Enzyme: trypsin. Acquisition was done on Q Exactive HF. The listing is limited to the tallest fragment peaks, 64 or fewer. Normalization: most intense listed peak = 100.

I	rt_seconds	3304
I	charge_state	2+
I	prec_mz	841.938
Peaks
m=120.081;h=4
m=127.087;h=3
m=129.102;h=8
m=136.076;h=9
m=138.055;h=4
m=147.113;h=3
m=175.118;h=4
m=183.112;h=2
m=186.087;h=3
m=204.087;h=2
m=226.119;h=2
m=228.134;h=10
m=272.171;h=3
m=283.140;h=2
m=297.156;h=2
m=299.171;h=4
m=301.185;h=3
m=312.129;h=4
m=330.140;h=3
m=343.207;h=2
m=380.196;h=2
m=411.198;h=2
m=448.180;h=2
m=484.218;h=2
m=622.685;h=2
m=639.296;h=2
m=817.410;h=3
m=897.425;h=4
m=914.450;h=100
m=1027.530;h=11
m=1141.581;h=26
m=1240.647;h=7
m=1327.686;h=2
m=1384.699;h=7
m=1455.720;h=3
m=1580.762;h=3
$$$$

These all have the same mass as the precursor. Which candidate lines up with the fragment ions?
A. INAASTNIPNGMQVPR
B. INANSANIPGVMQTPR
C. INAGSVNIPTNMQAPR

INAGSVNIPTNMQAPR, labeled C. b and y ions matched to peaks: 6 for A, 6 for B and 13 for C.

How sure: 0.99
Assignments: 175.118 [y1], 186.087 [internal NA], 228.134 [b2], 272.171 [y2], 297.156 [internal QAP], 299.171 [b3], 330.140 [internal NAGS], 343.207 [y3], 817.410 [y7], 897.425 [y8-NH3], 914.450 [y8], 1027.530 [y9], 1141.581 [y10], 1240.647 [y11], 1327.686 [y12], 1384.699 [y13], 1455.720 [y14]